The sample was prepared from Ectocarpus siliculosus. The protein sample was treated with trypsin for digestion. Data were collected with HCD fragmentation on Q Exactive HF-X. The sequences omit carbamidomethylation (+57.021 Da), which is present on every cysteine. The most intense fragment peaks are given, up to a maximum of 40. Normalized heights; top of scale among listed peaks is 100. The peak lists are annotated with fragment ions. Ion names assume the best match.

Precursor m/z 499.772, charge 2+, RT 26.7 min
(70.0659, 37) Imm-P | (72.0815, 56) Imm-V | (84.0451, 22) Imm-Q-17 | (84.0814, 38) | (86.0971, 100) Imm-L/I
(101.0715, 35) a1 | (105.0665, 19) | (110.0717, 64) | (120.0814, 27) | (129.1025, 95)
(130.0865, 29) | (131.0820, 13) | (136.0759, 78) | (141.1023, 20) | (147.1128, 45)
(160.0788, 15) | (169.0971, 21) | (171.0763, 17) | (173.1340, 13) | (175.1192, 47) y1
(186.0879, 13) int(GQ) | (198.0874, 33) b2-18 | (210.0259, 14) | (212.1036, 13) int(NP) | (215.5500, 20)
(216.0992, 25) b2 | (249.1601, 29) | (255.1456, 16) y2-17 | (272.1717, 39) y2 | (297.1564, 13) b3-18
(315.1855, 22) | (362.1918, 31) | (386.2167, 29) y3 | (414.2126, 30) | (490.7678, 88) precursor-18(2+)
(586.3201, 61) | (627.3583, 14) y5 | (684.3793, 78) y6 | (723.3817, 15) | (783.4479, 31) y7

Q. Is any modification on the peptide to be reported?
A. None to report.

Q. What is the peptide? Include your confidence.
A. QSVGQINPR (confidence 0.99)

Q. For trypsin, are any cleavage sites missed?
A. The peptide contains none.

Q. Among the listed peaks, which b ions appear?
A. b2.

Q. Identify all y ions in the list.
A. y1, y2, y3, y5, y6 and y7.